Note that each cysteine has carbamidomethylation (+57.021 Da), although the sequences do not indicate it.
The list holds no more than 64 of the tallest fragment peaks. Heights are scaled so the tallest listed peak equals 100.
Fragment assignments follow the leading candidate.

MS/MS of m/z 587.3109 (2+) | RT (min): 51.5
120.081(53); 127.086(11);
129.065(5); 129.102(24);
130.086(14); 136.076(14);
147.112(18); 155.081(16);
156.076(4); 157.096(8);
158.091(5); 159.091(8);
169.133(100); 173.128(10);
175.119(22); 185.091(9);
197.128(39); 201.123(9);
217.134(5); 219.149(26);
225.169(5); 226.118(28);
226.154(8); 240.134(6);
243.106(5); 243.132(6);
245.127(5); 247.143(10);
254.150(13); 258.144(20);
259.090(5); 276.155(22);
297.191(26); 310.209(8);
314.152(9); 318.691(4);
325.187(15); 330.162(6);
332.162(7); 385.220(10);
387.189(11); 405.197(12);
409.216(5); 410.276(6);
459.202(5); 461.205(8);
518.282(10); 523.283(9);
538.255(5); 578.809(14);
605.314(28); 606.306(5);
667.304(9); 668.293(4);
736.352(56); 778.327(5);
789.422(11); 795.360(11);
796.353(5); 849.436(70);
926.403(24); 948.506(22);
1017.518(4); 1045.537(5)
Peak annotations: y1 147.11 | y2 276.16 | y3 405.20 | y4 518.28 | y5 605.31 | y6 736.35 | y7 849.44 | y8 948.51 | y9++ 523.28 | b2 129.07 | b3 226.12 | b4 325.19 | y1-H2O 129.10 | y1-NH3 130.09 | y2-H2O 258.14 | y3-H2O 387.19 | a4 297.19 | internal GPV 254.15 | internal PVI 310.21 | internal IMS-H2O 314.15 | internal SLE 330.16 | internal IMS 332.16 | internal MSLE 461.21
Top candidate: AGPVIMSLEEK, probability 99%
Modifications: none | Chemical formula: C51H88N12O17S | Measured neutral mass: 1172.607 Da | Termini: one end was not made by the enzyme | Order taken from the database: A1-G2

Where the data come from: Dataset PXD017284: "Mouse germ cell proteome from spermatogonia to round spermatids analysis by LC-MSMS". Sample: Mus musculus. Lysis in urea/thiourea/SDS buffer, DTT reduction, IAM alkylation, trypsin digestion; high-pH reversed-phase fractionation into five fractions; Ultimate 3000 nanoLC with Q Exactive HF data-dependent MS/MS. Conditions of this sample: material: male germ cells; time: round spermatids; fraction: fraction 1. Proteolysis was carried out with trypsin. Fragment spectra were generated by HCD and measured on Q Exactive HF.